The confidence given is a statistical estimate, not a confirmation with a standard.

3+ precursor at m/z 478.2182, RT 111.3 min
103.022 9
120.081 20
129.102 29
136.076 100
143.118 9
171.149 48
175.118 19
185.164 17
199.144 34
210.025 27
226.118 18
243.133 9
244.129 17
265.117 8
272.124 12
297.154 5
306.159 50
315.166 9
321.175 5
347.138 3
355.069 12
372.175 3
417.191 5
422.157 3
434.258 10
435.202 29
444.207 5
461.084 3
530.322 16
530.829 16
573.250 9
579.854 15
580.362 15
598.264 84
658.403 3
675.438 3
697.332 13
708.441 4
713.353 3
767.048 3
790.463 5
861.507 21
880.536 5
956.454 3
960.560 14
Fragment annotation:
175.118  y1 +R
306.159  y2 +M
435.202  y3 +E
598.264  y4 +Y
697.332  y5 +V
315.166  b3 +NSL
444.207  b4 +E
573.250  b5 +E
417.191  y3-H2O
297.154  b3-H2O
243.133  LE internal
372.175  LEE internal
422.157  EEY internal
136.076  imm(Y)
What it could be: {"NSLEEYVYEMR": "near certain"}
Mods: none; Elemental formula: C62H93N15O22S; Monoisotopic mass: 1431.6340 Da; Bonds covered: 8 of 10; Protein match: Heat shock protein 110 (hsp-110, Q05036); Residues the ladder does not order: N1-L3

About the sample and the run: The sample comes from Caenorhabditis elegans. The study asks whether mild iron depletion, through frataxin silencing or the iron chelator bipyridine, protects C. elegans against hypoxia-, age- and proteotoxicity-induced neuromuscular decline, possibly by counteracting ferroptosis. Proteomics of worm lysates was used to examine the mechanism. Sample details: material: whole worms; extract: tryptic digest of worm lysate. Proteins were cut into peptides with trypsin. The data come from Q Exactive.